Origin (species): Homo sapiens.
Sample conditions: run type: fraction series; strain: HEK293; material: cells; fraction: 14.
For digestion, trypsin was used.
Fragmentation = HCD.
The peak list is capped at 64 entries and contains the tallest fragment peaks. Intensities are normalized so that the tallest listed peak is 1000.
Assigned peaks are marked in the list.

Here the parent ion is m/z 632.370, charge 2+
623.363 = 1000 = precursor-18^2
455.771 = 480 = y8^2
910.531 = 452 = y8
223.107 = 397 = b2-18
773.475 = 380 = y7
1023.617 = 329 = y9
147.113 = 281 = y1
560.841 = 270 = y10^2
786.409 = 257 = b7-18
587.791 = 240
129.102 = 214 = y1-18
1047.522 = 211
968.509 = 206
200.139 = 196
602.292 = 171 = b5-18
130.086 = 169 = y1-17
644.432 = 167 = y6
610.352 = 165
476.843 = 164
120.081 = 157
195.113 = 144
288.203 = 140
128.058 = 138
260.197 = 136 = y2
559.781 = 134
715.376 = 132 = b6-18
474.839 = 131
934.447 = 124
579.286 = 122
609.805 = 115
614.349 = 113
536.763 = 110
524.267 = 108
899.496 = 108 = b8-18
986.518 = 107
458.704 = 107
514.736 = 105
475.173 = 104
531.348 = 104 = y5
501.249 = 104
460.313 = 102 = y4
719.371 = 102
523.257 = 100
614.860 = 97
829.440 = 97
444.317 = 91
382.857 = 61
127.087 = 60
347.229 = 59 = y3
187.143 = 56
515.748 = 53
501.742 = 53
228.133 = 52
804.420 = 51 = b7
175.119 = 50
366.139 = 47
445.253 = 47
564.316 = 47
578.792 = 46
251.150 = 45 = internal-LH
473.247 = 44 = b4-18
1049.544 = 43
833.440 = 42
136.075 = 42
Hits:
1. [+42.0106]-TPLHEIALSIK, probability 0.99
PTMs: acetylation on the N-terminus; Elemental formula: C58H98N14O17; Protein match: ATP-dependent RNA helicase A (DHX9, Q08211); Position in protein: 796-806; Measured neutral mass: 1262.725 Da; Residues the ladder does not order: none